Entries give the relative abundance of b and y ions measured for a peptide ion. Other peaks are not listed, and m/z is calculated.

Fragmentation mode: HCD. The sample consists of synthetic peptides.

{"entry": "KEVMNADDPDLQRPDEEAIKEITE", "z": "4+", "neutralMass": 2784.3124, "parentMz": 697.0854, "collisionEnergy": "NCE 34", "mass_to_charge": [148.060,249.108,258.145,301.652,357.213,488.254,602.297,619.330,628.318,673.334,715.362,732.414,779.391,788.361,803.451,805.386,808.716,835.933,846.411,862.899,893.447,903.388,927.420,941.973,991.942,1027.460,1084.002,1115.467,1264.595], "rel": [100,55,22,2,34,37,27,30,33,20,7,12,17,26,10,4,6,21,4,5,18,61,5,22,5,13,11,11,9], "annotation": ["y(1)","y(2)","b(2)","b(5)^2","b(3)","b(4)","b(5)","y(5)","y(16)^3","b(6)","y(12)^2","y(6)","y(13)^2","b(7)","y(7)","b(14)^2","b(21)^3","y(14)^2","b(22)^3","b(15)^2","y(15)^2","b(8)","b(16)^2","y(16)^2","b(17)^2","b(18)^2","b(19)^2","b(10)","y(22)^2"]}

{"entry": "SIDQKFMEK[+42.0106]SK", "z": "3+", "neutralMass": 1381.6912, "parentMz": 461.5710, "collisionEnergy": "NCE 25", "mass_to_charge": [147.113,201.123,234.145,316.150,404.250,470.252,533.293,534.281,591.795,648.337,664.333,719.372,811.402,939.497], "rel": [1,10,2,1,3,8,5,13,100,4,8,1,12,4], "annotation": ["y(1)","b(2)","y(2)","b(3)","y(3)","y(7)^2","y(4)","y(8)^2","y(9)^2","y(10)^2","y(5)","b(6)","y(6)","y(7)"]}

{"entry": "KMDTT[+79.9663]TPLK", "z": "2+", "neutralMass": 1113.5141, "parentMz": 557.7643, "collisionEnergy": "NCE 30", "mass_to_charge": [147.113,260.143,260.197,357.250,370.683,375.170,458.297,758.279,855.386,968.416,986.426], "rel": [100,18,18,96,14,29,57,7,61,18,68], "annotation": ["y(1)","b(2)","y(2)","y(3)","y(6)^2","b(3)","y(4)","b(6)","y(7)","b(8)","y(8)"]}